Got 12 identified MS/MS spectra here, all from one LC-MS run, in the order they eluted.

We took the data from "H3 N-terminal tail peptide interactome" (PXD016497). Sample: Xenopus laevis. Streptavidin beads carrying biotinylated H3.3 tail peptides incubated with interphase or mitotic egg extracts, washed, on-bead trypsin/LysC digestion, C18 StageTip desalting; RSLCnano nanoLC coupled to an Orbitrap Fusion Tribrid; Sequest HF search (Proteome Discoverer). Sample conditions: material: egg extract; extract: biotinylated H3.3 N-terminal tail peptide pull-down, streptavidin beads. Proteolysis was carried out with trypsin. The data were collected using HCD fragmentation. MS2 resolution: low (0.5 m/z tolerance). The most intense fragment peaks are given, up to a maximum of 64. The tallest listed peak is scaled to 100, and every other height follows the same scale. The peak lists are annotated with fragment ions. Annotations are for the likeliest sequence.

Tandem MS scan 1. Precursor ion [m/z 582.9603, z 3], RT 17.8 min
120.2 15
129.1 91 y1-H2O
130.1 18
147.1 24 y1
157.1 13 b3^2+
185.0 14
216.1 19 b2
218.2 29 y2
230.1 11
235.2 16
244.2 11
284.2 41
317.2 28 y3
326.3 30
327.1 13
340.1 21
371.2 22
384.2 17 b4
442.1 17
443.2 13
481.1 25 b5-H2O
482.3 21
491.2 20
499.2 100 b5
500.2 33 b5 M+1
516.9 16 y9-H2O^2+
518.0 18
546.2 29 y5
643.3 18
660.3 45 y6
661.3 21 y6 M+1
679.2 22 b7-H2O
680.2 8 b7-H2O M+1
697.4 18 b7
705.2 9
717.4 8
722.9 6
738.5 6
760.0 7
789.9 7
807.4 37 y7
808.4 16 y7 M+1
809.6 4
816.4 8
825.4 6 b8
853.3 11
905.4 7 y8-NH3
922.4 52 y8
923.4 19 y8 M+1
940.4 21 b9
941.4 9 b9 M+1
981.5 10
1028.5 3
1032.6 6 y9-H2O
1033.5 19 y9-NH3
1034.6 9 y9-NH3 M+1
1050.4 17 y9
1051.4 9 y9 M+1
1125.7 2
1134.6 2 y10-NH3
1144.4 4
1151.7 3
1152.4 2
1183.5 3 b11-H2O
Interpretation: KSPADPTQDFNTQVAK
Confidence: 99%
Alternatives: -
Mass error: +0.4 ppm
Precursor neutral mass: 1745.859 Da

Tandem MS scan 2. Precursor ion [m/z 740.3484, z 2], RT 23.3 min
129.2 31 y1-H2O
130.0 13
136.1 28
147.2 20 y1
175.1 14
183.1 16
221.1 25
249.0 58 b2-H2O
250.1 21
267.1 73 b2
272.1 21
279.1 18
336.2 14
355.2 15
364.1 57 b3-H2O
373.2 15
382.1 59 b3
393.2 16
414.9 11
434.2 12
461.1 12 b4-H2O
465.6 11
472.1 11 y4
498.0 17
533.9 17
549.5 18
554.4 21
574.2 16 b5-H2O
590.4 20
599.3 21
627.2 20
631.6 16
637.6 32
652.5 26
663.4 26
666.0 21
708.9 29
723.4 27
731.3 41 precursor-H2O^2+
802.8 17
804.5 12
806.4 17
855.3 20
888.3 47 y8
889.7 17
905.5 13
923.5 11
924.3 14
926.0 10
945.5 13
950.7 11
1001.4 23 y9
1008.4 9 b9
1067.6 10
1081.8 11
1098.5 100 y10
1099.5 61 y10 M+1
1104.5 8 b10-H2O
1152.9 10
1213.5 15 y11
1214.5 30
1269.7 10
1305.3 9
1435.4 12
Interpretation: EHDPIGEMVNNPK
Confidence: 99%
Alternatives: -
Mass error: -0.1 ppm
Precursor neutral mass: 1478.682 Da

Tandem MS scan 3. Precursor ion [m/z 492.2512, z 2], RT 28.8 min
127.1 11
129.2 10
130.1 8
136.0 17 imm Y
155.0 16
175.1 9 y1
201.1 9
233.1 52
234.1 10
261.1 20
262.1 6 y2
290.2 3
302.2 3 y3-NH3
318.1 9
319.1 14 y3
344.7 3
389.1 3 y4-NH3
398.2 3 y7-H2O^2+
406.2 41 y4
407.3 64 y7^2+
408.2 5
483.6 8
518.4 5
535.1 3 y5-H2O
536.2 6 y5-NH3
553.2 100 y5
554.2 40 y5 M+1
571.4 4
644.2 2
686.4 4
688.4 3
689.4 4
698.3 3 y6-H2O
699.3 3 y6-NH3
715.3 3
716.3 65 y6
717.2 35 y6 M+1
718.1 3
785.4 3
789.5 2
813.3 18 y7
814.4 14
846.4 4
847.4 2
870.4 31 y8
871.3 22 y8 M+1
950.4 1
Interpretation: LGPYFSGSR
Confidence: 99%
Alternatives: -
Mass error: +0.6 ppm
Precursor neutral mass: 982.488 Da

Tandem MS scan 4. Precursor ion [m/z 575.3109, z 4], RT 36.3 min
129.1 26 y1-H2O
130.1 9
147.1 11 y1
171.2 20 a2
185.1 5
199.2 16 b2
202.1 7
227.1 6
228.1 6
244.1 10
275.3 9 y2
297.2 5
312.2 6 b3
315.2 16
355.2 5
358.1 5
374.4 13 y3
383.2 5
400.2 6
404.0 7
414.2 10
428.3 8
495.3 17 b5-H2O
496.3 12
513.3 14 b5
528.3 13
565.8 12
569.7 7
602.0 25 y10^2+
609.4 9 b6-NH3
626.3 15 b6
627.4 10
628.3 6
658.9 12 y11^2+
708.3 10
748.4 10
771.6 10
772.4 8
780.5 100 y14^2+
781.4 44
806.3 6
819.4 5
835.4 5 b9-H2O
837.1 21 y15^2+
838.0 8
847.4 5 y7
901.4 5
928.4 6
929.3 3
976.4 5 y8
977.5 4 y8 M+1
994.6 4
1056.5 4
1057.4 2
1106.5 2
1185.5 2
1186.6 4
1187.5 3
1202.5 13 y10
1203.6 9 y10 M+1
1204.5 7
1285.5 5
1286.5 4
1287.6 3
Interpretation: VVISNLIGGENPEEKSEEVKK
Confidence: 99%
Alternatives: -
Mass error: +1.3 ppm
Taxon: Xenopus laevis
Precursor neutral mass: 2297.214 Da

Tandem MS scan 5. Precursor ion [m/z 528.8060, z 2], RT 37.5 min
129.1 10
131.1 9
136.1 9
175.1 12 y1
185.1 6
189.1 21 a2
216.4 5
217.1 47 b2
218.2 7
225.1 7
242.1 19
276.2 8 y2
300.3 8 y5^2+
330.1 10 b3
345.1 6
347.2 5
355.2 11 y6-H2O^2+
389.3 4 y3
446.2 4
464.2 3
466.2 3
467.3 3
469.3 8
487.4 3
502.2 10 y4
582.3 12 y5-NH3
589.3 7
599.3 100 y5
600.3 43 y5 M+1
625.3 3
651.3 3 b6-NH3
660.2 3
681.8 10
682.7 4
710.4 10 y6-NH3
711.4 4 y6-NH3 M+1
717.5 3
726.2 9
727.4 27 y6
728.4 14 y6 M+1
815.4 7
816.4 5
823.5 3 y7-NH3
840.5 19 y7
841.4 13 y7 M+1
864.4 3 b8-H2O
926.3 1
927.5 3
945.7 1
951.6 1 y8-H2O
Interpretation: SEIQPLLTR
Confidence: 99%
Alternatives: -
Mass error: -0.1 ppm
Precursor neutral mass: 1055.597 Da

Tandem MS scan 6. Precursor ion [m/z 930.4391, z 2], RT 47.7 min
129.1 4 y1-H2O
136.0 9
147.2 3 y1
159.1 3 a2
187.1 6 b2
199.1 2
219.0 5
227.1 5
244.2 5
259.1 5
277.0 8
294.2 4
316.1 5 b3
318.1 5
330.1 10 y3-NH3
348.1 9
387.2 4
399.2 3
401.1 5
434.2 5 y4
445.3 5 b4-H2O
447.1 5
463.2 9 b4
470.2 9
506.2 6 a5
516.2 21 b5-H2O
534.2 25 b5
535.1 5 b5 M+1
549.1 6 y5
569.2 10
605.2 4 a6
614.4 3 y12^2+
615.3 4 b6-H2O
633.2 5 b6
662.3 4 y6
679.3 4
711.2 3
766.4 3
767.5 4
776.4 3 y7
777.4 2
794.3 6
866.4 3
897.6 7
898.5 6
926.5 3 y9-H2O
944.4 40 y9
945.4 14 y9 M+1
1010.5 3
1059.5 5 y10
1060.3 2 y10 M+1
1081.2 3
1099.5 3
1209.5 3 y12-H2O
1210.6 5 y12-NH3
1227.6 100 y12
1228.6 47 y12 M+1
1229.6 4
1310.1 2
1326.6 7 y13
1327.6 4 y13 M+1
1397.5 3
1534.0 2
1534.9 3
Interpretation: SVEM[Oxidation]AVPADPANLDSEAK
Confidence: 99%
Alternatives: -
Mass error: +1.0 ppm
Taxon: Xenopus laevis
Precursor neutral mass: 1858.864 Da

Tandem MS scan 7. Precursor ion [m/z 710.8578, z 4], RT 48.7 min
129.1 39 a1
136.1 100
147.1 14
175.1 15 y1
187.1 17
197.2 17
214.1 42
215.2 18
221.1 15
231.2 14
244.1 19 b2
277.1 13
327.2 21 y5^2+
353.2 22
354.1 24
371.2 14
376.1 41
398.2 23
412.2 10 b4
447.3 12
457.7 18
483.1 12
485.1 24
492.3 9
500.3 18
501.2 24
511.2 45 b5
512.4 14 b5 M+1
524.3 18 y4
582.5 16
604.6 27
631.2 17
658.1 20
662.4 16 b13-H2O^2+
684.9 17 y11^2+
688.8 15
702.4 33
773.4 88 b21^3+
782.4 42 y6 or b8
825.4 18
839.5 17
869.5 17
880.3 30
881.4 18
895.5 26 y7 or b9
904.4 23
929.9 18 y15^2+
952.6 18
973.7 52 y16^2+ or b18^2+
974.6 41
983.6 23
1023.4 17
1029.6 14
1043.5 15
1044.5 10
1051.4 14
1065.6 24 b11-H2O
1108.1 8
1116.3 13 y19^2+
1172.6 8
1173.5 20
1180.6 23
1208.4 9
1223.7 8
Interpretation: RSPAVVDGISTEEMSKEELEEHIVR
Confidence: 99%
Alternatives: -
Mass error: -0.0 ppm
Precursor neutral mass: 2839.402 Da

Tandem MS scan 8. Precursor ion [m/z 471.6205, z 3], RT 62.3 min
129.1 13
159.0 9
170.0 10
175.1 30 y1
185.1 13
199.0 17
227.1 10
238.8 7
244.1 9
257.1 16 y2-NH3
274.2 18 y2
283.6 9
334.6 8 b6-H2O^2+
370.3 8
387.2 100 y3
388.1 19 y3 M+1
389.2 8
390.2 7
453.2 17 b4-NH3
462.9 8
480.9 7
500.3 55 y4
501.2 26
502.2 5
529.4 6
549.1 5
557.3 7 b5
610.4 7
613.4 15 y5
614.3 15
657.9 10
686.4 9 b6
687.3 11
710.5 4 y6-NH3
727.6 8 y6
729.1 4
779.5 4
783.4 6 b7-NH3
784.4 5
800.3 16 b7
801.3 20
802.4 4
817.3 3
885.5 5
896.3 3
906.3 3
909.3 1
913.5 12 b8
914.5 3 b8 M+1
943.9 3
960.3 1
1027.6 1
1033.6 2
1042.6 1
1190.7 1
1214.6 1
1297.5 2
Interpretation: KIDLSENLILVR
Confidence: 99%
Alternatives: -
Mass error: -0.1 ppm
Taxon: Xenopus laevis
Precursor neutral mass: 1411.840 Da

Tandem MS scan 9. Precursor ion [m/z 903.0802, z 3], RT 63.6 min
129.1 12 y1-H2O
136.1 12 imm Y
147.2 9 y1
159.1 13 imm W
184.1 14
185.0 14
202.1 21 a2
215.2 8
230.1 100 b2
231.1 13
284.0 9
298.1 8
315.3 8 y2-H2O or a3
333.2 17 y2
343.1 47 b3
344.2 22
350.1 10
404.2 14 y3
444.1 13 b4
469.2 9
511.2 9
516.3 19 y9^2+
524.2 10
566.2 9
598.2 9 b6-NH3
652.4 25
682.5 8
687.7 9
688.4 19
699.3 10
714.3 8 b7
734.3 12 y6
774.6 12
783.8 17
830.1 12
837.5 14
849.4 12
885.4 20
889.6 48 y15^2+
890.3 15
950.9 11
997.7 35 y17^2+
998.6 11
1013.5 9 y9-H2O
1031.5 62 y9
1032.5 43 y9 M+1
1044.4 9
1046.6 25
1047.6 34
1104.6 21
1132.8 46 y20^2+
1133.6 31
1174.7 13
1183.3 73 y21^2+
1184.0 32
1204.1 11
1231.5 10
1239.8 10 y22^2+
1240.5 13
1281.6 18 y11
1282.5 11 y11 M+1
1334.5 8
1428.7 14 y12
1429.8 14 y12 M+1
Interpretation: NDITGNVTDPDHFSYPAETTQAWK
Confidence: 99%
Alternatives: -
Mass error: -0.4 ppm
Precursor neutral mass: 2706.219 Da

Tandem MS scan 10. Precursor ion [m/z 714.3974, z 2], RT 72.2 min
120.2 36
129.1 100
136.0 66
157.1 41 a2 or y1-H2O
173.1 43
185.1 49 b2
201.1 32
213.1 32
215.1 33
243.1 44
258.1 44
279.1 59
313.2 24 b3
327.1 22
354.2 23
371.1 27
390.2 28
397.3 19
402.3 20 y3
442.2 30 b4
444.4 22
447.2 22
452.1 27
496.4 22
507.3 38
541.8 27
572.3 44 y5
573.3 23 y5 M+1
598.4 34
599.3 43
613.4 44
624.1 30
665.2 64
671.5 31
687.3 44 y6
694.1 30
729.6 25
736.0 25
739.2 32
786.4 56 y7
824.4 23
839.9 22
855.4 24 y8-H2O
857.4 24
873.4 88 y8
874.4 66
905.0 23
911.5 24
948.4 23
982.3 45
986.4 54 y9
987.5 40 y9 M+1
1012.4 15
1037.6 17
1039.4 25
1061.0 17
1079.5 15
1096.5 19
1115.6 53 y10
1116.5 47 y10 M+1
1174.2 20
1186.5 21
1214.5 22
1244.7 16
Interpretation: ALQELSVDGLLNR
Confidence: 99%
Alternatives: -
Mass error: +1.6 ppm
Precursor neutral mass: 1426.780 Da

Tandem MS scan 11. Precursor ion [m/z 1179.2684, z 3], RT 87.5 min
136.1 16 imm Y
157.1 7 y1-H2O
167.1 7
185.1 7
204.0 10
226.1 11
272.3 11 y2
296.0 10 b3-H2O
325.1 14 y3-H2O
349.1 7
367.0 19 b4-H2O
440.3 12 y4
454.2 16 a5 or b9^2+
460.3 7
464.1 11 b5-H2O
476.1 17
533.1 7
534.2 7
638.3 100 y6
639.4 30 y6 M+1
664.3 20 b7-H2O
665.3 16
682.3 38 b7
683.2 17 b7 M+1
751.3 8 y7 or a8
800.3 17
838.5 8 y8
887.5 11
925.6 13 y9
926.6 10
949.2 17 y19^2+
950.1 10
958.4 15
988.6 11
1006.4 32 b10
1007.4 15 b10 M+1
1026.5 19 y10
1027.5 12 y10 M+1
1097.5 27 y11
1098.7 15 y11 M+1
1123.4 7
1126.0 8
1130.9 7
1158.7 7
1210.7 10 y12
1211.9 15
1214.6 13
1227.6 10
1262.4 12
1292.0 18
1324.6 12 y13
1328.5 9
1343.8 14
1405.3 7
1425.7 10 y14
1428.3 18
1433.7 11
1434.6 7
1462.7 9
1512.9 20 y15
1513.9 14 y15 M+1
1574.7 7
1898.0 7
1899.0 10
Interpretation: EPSAPSIPQVPSYQSAPSSISTNIATSSIPTPAPR
Confidence: 90%
Alternatives: -
Mass error: -0.2 ppm
Precursor neutral mass: 3534.783 Da

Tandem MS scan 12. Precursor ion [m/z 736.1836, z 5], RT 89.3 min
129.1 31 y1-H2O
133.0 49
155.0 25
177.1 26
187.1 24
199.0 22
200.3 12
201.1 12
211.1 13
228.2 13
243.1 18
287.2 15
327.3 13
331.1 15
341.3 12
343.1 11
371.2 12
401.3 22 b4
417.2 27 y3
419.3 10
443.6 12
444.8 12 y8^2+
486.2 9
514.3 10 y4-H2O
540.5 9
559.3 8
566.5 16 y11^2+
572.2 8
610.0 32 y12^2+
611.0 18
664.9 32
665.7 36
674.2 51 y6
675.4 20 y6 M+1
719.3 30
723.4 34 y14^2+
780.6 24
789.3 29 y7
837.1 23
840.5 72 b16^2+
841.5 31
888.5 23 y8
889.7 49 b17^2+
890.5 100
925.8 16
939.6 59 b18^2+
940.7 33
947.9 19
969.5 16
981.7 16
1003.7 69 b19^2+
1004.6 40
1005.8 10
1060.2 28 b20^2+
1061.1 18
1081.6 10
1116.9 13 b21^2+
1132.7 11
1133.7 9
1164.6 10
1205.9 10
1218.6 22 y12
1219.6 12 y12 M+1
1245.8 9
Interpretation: KGNTPLWLAANGGHFDVVQLLVQSGADVDAADNRK
Confidence: 90%
Alternatives: -
Mass error: +1.6 ppm
Taxon: Xenopus laevis
Precursor neutral mass: 3675.882 Da